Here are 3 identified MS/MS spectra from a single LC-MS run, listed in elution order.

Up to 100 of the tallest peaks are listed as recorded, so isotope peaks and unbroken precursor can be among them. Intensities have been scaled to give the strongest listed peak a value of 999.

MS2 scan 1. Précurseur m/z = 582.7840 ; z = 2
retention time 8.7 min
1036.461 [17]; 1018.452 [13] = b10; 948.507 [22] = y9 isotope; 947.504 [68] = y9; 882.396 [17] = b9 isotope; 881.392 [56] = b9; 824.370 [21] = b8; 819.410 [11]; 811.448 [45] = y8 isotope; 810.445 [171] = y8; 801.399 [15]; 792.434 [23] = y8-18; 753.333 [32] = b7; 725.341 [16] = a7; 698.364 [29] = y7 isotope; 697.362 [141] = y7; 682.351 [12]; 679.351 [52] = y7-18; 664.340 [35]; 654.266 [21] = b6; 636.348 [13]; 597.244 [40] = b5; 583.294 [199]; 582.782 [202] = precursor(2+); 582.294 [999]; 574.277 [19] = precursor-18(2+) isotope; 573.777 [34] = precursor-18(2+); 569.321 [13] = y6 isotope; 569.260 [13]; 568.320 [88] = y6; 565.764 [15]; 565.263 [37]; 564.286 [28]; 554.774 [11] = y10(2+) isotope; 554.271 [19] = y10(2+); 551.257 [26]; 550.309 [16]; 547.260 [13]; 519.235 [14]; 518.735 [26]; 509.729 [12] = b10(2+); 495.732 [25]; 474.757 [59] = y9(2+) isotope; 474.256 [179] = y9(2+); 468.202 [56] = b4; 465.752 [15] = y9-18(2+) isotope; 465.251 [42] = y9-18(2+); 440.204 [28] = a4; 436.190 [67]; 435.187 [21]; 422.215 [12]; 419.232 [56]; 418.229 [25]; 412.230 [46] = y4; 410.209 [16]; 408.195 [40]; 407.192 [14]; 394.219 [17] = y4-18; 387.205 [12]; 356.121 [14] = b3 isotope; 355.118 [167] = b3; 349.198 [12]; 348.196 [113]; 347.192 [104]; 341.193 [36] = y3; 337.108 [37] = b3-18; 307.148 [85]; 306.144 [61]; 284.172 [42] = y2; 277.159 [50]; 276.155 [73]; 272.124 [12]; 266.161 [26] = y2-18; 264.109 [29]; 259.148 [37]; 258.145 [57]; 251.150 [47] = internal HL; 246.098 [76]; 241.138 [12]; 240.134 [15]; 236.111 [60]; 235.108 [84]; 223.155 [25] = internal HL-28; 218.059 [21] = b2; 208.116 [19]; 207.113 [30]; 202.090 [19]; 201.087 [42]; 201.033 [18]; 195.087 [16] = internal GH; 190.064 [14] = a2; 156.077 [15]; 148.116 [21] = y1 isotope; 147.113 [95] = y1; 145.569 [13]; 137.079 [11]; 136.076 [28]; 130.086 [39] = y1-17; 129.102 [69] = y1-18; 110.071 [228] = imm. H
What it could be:
1. GC(cam)HLEGVAGHK - almost certain

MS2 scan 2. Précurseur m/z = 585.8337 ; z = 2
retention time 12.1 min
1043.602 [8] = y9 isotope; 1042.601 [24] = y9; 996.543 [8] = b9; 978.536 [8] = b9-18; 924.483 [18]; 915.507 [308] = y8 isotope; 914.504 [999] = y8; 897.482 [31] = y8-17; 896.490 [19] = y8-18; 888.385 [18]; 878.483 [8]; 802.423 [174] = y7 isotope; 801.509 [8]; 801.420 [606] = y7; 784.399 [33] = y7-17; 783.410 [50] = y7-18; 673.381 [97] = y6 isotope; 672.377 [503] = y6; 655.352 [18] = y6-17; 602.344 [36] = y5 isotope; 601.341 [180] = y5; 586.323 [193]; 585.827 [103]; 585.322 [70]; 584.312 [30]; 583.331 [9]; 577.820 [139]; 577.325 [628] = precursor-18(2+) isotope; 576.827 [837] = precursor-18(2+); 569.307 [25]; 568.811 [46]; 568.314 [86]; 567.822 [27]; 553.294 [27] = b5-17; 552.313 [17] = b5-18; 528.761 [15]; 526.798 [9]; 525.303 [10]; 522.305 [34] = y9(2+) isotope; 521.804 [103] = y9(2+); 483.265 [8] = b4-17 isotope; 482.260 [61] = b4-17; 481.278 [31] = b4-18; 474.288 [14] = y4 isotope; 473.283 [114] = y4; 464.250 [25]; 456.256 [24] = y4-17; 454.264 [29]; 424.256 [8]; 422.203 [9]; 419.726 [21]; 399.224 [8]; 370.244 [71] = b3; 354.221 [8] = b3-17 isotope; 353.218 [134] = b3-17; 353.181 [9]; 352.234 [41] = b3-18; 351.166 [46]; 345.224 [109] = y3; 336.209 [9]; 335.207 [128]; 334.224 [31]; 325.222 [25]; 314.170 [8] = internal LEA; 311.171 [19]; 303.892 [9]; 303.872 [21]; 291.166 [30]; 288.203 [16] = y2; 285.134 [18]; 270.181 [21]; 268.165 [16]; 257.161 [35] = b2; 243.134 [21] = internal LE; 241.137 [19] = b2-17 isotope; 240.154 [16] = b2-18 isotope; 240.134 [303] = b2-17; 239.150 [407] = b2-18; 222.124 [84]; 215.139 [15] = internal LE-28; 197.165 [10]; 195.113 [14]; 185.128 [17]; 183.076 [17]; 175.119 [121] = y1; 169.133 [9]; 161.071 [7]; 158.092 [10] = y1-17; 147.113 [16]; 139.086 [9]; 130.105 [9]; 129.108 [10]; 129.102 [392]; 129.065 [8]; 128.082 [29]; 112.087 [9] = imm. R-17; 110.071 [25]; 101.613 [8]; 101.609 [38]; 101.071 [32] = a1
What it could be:
1. QKLEAQQGLR - almost certain

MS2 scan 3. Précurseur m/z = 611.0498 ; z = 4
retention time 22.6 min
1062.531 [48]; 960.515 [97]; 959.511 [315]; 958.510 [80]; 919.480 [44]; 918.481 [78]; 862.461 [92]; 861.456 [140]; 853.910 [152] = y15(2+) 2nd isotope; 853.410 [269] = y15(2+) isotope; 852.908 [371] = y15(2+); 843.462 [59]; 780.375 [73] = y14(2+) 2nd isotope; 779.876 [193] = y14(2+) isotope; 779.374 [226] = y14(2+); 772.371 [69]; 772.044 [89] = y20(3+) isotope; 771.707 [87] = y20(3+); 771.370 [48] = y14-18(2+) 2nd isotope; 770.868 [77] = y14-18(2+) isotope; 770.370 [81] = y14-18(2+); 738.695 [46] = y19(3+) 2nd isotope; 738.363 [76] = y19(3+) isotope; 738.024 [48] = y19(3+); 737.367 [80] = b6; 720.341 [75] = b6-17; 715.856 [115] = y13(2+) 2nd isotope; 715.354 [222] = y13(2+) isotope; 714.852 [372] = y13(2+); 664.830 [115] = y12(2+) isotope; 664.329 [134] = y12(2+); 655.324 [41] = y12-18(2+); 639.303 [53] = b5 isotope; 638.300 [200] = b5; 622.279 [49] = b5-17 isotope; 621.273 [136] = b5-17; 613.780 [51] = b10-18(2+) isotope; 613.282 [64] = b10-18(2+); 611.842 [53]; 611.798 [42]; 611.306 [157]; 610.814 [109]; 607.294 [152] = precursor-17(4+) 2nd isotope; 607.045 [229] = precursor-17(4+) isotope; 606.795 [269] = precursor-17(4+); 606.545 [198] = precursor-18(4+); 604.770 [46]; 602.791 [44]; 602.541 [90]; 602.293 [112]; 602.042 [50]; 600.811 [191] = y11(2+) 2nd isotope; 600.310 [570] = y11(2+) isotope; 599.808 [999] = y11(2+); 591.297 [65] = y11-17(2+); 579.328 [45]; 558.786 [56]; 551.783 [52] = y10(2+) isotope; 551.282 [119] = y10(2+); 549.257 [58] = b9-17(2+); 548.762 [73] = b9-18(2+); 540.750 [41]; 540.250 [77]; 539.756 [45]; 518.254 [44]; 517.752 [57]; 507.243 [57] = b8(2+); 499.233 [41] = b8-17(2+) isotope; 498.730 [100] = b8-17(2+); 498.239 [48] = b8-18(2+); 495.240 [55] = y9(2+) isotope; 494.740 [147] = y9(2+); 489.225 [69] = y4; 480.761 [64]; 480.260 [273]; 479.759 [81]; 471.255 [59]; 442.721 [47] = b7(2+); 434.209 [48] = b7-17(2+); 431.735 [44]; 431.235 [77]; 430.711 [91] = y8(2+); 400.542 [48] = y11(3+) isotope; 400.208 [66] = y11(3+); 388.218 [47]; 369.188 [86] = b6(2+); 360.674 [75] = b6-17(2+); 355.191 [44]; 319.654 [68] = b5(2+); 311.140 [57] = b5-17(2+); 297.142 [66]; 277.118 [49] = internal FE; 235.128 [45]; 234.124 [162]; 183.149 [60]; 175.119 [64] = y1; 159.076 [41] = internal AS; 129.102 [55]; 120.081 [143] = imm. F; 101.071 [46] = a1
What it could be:
1. QTDRHVFETEPLQASGRPC(cam)GR - almost certain

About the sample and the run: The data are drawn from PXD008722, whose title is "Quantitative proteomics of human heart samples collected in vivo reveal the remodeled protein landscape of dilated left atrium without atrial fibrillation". The sample analysed here came from Homo sapiens. Recorded for this sample: material: right atrium biopsy; clinical group: mitral valve regurgitation; fraction: 7. For digestion, trypsin was used. Setup: Q Exactive, HCD.